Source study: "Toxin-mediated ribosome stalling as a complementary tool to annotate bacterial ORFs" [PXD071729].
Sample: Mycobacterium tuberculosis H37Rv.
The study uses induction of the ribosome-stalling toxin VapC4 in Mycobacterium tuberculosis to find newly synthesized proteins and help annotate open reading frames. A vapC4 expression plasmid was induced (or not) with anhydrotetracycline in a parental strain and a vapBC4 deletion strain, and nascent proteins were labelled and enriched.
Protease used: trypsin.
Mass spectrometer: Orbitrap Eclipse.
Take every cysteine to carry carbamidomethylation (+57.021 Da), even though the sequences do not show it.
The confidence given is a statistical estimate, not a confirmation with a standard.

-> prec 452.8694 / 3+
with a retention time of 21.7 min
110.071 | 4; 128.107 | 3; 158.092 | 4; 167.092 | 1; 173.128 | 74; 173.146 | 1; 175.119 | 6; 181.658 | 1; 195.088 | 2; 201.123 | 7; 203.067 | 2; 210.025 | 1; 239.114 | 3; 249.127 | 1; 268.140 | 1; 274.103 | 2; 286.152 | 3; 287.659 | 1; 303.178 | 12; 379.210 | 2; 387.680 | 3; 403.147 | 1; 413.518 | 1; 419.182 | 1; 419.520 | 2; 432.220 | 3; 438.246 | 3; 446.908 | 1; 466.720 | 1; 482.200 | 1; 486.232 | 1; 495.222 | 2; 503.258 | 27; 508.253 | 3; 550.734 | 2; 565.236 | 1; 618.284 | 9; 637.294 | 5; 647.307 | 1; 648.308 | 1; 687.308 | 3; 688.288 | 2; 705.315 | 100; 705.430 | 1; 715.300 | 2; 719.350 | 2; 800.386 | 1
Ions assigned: 175.119 y_1, 637.294 y_5, 158.092 y_1-NH3, 110.071 imm H, 239.114 b_2, 508.253 y_4, 387.680 y_6++, 495.222 y_9++, 379.210 y_3, 466.720 y_8++, 482.200 b_5, 565.236 b_6-H2O
Candidates:
#1 THEGGTHEEGFR | strong
Mods: none; Formula: C56H81N19O21; Error: +0.7 ppm; Explained intensity: 12%; Protein: DNA gyrase subunit B (gyrB, P9WG45); Protein positions: 310-321; Peptide ends: one end was not made by the enzyme; Residues the ladder does not order: T1-H2, G10-F11